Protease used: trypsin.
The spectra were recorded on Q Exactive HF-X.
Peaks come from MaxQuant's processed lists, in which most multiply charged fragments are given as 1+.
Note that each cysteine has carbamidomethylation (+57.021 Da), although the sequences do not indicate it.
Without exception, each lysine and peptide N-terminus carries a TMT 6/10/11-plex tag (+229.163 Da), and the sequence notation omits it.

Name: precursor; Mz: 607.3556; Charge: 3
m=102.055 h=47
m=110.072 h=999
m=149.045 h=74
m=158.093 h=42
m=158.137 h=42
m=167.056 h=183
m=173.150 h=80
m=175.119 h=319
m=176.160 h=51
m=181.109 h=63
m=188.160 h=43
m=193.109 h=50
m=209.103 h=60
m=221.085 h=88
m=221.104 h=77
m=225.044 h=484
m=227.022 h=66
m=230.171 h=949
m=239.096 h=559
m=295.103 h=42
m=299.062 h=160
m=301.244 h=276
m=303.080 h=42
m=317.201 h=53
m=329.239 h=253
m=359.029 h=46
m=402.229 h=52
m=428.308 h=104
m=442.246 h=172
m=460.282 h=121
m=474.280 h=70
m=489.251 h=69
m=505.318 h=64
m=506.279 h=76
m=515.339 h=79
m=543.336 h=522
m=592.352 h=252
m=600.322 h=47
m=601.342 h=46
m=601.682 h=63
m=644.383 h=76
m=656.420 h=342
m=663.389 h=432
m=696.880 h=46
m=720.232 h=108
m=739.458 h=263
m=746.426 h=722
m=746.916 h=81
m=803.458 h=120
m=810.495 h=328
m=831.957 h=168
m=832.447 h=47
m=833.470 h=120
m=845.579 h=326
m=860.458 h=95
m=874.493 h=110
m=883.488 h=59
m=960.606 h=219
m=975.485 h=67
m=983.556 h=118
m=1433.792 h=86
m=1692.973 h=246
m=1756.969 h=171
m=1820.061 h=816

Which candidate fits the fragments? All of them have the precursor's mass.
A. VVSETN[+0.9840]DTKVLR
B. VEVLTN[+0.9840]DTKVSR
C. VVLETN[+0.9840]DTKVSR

Option A.

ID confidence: secure, 98%
Peak identities:
| m/z | ion |
|---|---|
| 102.055 | imm E |
| 158.093 | y1-NH3+ |
| 175.119 | y1+ |
| 230.171 | whole tag |
| 301.244 | a1+ |
| 329.239 | b1+ |
| 428.308 | b2+ |
| 515.339 | b3+ |
| 601.682 | p-NH3+++ |
| 644.383 | b4+ |
| 696.880 | y10++ |
| 845.579 | y5+ |
| 860.458 | b6+ |
| 960.606 | y6+ |
| 975.485 | b7+ |
| 1433.792 | b9+ |
| 1820.061 | p+ |